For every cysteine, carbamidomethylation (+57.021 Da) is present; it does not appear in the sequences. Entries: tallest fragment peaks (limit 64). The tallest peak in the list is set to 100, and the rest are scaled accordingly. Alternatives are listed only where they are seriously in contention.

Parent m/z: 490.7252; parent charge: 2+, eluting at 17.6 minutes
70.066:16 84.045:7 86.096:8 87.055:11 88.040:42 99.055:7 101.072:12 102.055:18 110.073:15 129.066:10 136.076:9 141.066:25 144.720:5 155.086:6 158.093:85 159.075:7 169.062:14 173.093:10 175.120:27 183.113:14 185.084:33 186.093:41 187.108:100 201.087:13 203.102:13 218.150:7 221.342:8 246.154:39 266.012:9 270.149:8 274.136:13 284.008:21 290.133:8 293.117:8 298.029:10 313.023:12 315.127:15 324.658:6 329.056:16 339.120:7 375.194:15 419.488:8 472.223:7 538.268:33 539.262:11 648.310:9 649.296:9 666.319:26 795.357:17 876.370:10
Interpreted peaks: 175.12 -> y1 +R, 246.15 -> y2 +A, 375.19 -> y3 +E, 538.27 -> y4 +Y, 666.32 -> y5 +Q, 795.36 -> y6 +E, 315.13 -> b3 +NAE, 648.31 -> y5-H2O, 649.30 -> y5-NH3, 324.66 -> y5-H2O++, 169.06 -> b2-NH3, 87.06 -> a1, 158.09 -> a2, 84.05 -> E-H2O immonium, 102.06 -> E immonium, 136.08 -> Y immonium
Proposed peptide: NAEQYEAR (secure, 99%)
PTMs: none
Elemental formula: C40H61N13O16
Precursor mass error: -0.1 ppm
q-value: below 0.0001
Protein: Probable tRNA sulfurtransferase (thiI, Q04L36)
Protein's organism: Streptococcus pneumoniae
Stretches of unproven order: N1-A2

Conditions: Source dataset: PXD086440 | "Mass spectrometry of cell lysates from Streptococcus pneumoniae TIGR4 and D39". The study covers Streptococcus pneumoniae TIGR4 and Streptococcus pneumoniae D39. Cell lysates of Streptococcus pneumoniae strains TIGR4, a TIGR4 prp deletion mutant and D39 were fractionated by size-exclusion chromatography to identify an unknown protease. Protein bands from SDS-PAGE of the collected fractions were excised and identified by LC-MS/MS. Conditions of this sample: strain: D39; genotype: wild type; material: cell lysate; extract: size-exclusion fractions 4-5, >10 kDa, SDS-PAGE band. Proteins were digested with trypsin. Acquisition was done on Q Exactive HF.